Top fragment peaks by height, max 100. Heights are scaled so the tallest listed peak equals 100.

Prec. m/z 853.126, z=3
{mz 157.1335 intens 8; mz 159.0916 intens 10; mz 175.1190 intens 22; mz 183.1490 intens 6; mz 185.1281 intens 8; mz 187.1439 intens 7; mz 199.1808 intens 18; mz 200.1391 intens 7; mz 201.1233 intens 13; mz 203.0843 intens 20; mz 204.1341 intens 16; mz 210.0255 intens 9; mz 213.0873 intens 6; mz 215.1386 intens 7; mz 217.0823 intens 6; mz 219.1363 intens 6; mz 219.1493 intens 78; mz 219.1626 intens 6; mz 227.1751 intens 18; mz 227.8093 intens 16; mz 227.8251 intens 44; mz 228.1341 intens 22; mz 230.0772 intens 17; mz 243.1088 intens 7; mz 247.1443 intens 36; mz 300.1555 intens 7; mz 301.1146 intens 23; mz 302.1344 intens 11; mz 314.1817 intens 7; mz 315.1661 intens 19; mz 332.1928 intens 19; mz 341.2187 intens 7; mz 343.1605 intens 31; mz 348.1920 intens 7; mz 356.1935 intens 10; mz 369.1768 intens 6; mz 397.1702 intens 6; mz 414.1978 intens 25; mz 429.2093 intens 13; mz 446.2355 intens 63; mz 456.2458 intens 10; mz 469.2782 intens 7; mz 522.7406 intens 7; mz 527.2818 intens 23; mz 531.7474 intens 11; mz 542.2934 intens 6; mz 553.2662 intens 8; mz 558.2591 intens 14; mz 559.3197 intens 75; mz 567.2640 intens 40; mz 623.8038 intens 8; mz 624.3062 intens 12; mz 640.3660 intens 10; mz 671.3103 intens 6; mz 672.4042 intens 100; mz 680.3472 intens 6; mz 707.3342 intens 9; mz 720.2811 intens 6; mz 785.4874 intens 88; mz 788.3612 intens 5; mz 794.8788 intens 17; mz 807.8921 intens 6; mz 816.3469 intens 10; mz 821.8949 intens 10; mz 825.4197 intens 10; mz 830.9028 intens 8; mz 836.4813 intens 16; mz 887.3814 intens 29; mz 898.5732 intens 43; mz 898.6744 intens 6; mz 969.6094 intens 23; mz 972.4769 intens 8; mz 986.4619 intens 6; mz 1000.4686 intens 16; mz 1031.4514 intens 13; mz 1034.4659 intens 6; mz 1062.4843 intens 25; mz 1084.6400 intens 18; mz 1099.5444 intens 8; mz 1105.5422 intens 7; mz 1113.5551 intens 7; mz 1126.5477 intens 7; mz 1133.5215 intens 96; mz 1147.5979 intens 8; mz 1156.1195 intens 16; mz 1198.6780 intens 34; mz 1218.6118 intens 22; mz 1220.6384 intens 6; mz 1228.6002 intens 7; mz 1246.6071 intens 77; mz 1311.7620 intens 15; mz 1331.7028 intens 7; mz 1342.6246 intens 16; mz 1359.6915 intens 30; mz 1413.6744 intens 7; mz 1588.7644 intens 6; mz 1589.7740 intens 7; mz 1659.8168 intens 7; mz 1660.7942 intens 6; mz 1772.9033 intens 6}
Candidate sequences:
1. FVTDADRQEAILNDALILINQGK: 99%
Modifications: none | Elemental formula: C112H185N31O37 | Theoretical neutral mass: 2556.3548 Da | Matched intensity: 75% | Bond coverage: 15 of 22 | Precursor neutral mass: 2556.356 Da | Termini: one end was not made by the enzyme | Order taken from the database: F1-V2, D4-E9, G22-K23
Explained peaks: 672.4042 -> y6; 1133.5215 -> b10; 785.4874 -> y7; 219.1493 -> a2; 1246.6071 -> b11; 559.3197 -> y5; 446.2355 -> y4; 898.5732 -> y8; 567.2640 -> b10++; 247.1443 -> b2; 1198.6780 -> y11; 343.1605 -> internal LND; 1359.6915 -> b12; 1062.4843 -> b9; 414.1978 -> internal LNDA; 301.1146 -> internal NDA; 969.6094 -> y9; 228.1341 -> internal LN; 1218.6118 -> a11; 332.1928 -> y3; 315.1661 -> y3-NH3; 199.1808 -> internal IL-CO; 1084.6400 -> y10; 227.1751 -> internal IL; 794.8788 -> b14++; 230.0772 -> internal ND; 204.1341 -> y2; 1156.1195 -> y21++; 1311.7620 -> y12; 558.2591 -> b10-H2O++; 429.2093 -> y4-NH3; 201.1233 -> internal VT; 624.3062 -> b11++ M+1; 531.7474 -> b9++; 821.8949 -> b15-NH3++; 456.2458 -> internal ILND; 356.1935 -> internal INQ; 157.1335 -> internal AI-CO; 623.8038 -> b11++; 185.1281 -> internal AI; 1147.5979 -> y21-NH3++; 314.1817 -> y3-H2O; 200.1391 -> internal LN-CO; 341.2187 -> internal ILN; 522.7406 -> b9-H2O++; 1228.6002 -> b11-H2O; 348.1920 -> b3; 1331.7028 -> a12; 243.1088 -> internal NQ; 300.1555 -> internal DAL; 1589.7740 -> b14 M+1; 469.2782 -> internal LINQ; 1588.7644 -> b14; 680.3472 -> b12++; 542.2934 -> y5-NH3; 217.0823 -> internal TD; 788.3612 -> b7-NH3

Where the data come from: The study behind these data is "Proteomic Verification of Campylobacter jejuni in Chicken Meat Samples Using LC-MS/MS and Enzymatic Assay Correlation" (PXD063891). Digested with trypsin. Instrument = Orbitrap Exploris 240.